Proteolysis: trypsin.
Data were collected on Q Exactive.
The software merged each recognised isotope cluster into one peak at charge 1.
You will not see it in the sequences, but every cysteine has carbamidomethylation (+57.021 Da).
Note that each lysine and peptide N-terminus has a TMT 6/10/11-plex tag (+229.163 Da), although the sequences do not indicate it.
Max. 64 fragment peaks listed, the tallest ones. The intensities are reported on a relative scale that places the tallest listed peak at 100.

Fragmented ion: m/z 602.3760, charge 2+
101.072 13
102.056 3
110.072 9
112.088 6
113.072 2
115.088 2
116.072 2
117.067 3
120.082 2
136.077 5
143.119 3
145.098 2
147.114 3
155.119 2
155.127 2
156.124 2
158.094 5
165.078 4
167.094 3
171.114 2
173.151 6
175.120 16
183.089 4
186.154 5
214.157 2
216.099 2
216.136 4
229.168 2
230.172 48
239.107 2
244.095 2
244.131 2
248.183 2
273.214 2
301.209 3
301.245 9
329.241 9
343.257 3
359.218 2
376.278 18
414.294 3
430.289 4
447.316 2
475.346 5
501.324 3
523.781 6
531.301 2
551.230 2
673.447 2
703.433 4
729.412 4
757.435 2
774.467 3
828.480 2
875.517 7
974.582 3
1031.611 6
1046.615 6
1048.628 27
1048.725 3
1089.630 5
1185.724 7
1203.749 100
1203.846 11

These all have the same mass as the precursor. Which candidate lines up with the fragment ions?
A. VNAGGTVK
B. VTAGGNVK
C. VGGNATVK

Best fit: B

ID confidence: high, 98%
Annotation:
230.172 → tag ion
301.245 → a(1)
329.241 → b(1)
376.278 → y(1)
430.289 → b(2)
475.346 → y(2)
501.324 → b(3)
703.433 → y(5)
729.412 → b(6)
757.435 → y(6)-NH3
774.467 → y(6)
828.480 → b(7)
875.517 → y(7)
1203.749 → prec